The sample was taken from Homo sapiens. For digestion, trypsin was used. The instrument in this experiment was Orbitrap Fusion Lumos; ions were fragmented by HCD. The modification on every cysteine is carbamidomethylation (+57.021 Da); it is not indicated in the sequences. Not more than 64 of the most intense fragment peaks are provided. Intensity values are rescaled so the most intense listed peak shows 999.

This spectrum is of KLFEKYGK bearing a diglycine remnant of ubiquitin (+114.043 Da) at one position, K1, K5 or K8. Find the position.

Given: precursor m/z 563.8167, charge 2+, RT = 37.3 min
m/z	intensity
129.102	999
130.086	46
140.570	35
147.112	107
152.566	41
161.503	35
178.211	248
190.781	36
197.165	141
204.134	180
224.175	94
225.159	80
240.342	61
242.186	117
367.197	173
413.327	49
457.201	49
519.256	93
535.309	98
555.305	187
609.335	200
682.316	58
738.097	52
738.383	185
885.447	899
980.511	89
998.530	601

The modification is on K5: KLFEK(+114.04)YGK. When tested against y1+ at 147.112, y2+ at 204.134 and y3+ at 367.197, the placement at K5 holds and the placement at K8 does not. Ion evidence (y4+ at 609.335, y6+ at 885.447 and y7+ at 998.530) fits K5, not K1.

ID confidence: secure, 99%
Peak annotations: {"y1-H2O+": 129.102, "y1-NH3+": 130.086, "y1+": 147.112, "y2+": 204.134, "b2-H2O+": 224.175, "b2-NH3+": 225.159, "b2+": 242.186, "y3+": 367.197, "FEK(+114.04) internal": 519.256, "precursor-NH3++": 555.305, "y4+": 609.335, "FEK(+114.04)Y internal": 682.316, "y5+": 738.383, "y6+": 885.447, "b7+": 980.511, "y7+": 998.530}